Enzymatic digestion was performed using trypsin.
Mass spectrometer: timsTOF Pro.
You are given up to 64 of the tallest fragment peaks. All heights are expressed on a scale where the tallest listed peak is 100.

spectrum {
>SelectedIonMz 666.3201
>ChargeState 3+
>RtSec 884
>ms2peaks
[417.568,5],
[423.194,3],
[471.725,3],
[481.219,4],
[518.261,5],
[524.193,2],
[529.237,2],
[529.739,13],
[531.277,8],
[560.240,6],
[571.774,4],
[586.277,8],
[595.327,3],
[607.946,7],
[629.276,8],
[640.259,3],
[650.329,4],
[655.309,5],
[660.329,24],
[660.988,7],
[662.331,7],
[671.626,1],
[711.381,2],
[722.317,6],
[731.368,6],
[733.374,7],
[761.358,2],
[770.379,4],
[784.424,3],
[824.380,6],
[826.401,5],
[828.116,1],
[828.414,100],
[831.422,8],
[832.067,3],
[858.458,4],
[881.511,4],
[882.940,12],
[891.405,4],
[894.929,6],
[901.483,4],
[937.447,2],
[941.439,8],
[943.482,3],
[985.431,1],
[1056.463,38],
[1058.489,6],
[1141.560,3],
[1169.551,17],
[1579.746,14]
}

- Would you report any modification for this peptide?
  No, there is none to report.

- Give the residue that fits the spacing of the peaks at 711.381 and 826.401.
  With a residue mass of 115.027, aspartate (D) matches the gap of 115.020.

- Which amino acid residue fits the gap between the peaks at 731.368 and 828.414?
  The two peaks differ by 97.046; this matches proline (P), residue mass 97.053.

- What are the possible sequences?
  TMGKPPVDDDIPAEEQVR 0.99

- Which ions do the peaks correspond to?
  660.329 (y5), 731.368 (y6), 828.414 (y7), 586.277 (y10^2), 1579.746 (y14), 882.940 (y16^2), 711.381 (b7), 826.401 (b8), 941.439 (b9), 1056.463 (b10), 1169.551 (b11)

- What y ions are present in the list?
  y5, y6, y7, y10, y14 and y16.

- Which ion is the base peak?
  Ion y7 is the peak at m/z 828.414: the last 7 residues (PAEEQVR), charge 1+.

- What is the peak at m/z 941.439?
  m/z 941.439, ion b9, the first 9 residues (TMGKPPVDD), charge 1+.

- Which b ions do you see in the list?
  b7, b8, b9, b10 and b11.